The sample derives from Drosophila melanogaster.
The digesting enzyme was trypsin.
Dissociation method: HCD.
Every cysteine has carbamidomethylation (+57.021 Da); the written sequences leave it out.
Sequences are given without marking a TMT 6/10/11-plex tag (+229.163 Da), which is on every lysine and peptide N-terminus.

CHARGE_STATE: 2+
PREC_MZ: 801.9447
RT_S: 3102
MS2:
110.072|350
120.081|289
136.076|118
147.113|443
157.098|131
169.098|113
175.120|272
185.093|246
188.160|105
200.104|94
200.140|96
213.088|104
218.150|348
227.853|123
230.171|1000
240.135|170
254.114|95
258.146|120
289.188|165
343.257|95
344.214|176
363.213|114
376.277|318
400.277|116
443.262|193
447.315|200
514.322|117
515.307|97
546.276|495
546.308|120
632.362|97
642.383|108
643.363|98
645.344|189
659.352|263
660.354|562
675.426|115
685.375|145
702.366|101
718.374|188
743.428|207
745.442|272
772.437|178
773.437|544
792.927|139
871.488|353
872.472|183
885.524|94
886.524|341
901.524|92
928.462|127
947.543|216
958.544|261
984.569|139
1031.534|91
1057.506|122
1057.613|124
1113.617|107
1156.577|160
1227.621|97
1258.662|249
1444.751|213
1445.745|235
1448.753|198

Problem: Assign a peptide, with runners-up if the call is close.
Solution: NSDVGPEEVAK
Conf.: 90%

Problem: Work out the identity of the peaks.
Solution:
230.171  cleaved tag
344.214  b1
376.277  y1
447.315  y2
546.276  b3
645.344  b4
675.426  y4
702.366  b5
901.524  y6
928.462  b7
958.544  y7
1057.506  b8
1057.613  y8
1156.577  b9
1227.621  b10